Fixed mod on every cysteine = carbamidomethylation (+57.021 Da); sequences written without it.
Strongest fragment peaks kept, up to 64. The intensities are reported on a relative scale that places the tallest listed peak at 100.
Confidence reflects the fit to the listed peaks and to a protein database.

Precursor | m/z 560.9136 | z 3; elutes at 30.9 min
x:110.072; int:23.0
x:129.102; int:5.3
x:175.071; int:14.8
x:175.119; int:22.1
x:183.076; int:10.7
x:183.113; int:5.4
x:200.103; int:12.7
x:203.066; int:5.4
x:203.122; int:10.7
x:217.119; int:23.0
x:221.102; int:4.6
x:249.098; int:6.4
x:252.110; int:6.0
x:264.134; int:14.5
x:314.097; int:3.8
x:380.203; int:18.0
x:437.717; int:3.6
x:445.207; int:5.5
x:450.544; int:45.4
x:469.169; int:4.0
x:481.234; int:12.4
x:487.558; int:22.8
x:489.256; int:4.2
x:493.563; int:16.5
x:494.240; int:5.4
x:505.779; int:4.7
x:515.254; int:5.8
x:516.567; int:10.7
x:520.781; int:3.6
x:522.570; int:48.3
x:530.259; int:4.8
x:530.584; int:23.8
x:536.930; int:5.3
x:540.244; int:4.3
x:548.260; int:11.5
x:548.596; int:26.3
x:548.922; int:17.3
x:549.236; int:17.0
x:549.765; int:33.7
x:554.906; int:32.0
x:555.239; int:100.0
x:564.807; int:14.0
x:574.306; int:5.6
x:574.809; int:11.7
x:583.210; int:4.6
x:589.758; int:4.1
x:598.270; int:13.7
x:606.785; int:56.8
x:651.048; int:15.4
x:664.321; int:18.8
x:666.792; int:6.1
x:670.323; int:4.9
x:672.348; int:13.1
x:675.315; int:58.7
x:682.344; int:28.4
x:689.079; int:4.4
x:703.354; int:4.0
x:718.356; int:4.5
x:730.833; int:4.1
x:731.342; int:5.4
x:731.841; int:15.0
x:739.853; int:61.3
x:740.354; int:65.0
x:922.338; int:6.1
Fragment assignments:
| m/z | ion |
|---|---|
| 175.119 | y1+ +R |
| 489.256 | y3+ +WQ |
| 380.203 | y5++ +RN |
| 437.717 | y6++ +D |
| 481.234 | y7++ +S |
| 549.765 | y8++ +H |
| 606.785 | y9++ +N |
| 675.315 | y10++ +H |
| 450.544 | y10+++ |
| 493.563 | y11+++ +E |
| 522.570 | y12+++ +S |
| 203.066 | b2+ +DS |
| 469.169 | b4+ +EH |
| 583.210 | b5+ +N |
| 922.338 | b8+ +HSD |
| 598.270 | y9-NH3++ |
| 666.792 | y10-NH3++ |
| 730.833 | y11-H2O++ |
| 314.097 | b3-H2O+ |
| 175.071 | a2+ |
| 554.906 | p-H2O+++ |
| 555.239 | p-NH3+++ |
| 110.072 | Imm-H |
Match: DSEHNHSDRNWQR
Assignment confidence: high, 99%
Chemical formula: C67H97N27O25
Error: +2.4 ppm
Bonds covered: 10 of 12
From protein: Voltage-dependent L-type calcium channel subunit beta-3 (CACNB3, P54284)
Protein's organism: Homo sapiens
Residues whose order the peaks leave open: R9-N10, W11-Q12

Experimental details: Sampled organism(s): Homo sapiens. Fragmentation was carried out by HCD.